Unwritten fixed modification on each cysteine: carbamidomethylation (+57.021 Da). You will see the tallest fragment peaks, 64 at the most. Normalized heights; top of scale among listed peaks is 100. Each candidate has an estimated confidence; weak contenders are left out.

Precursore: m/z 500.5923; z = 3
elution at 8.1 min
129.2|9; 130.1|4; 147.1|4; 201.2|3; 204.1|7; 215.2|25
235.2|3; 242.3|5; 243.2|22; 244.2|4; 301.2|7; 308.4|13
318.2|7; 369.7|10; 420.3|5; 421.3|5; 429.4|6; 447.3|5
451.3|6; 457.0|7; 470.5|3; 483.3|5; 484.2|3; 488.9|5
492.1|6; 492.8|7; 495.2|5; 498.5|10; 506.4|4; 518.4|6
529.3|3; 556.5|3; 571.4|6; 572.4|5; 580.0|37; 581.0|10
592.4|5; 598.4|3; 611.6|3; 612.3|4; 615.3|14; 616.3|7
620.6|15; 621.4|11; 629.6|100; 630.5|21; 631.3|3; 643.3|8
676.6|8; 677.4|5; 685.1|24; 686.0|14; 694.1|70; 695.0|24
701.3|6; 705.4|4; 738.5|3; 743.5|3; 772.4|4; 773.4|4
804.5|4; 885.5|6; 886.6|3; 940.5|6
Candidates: {"IQ(+0.98)VYSRHPAENGK": 0.99}
Modified residues: deamidation on Q2
Calculated mass: 1498.7528 Da
Precursor mass error: +1.5 ppm
Matched intensity: 57%
Protein's organism: Homo sapiens
Measured neutral mass: 1498.755 Da
Peak annotations: 629.6 = y11²⁺ | 694.1 = y12²⁺ | 580.0 = y10²⁺ | 215.2 = a2 | 685.1 = y12-H2O²⁺ | 243.2 = b2 | 620.6 = y11-H2O²⁺ or y11-NH3²⁺ | 615.3 = y6 | 308.4 = y6²⁺ | 498.5 = y9²⁺ | 129.2 = y1-H2O | 616.3 = y6 iso1 | 318.2 = y3 | 204.1 = y2 | 885.5 = b7 | 447.3 = y4 | 147.1 = y1 | 886.6 = b7 iso1

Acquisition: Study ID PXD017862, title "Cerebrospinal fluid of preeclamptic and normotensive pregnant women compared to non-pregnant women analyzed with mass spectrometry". The material is from Homo sapiens. Sample details: material: cerebrospinal fluid. The protease used was trypsin. Instrument: Orbitrap Fusion Lumos, HCD. Expect fragment mass errors of up to 0.5 m/z.